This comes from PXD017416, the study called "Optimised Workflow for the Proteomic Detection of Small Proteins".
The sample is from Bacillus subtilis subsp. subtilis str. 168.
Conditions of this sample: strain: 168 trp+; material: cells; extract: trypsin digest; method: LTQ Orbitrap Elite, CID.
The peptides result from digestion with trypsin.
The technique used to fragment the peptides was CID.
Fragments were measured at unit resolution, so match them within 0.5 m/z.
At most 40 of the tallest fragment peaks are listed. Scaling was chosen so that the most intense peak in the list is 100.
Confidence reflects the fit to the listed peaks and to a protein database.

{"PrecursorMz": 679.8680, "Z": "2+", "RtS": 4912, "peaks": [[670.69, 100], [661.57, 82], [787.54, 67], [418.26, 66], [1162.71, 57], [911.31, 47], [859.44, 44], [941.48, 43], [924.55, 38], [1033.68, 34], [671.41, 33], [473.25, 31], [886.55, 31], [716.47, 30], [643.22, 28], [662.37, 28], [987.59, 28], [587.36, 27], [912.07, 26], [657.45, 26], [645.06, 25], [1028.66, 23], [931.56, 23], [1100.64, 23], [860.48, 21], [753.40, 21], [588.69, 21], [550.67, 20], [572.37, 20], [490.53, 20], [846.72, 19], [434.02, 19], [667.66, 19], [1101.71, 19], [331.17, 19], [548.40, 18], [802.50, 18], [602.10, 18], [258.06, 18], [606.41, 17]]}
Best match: PVEFVANALSPSK
Confidence: very strong, 99%
Mods: none
Error: -2.0 ppm
Explained intensity: 44%
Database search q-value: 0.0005
Labelled peaks:
ion	m/z
parent-H2O(2+)	670.69
y8	787.54
y4	418.26
y11	1162.71
b9	941.48
b9-NH3	924.55
y10	1033.68
b4	473.25
y9	886.55
y7	716.47
b10	1028.66
b5	572.37
y3	331.17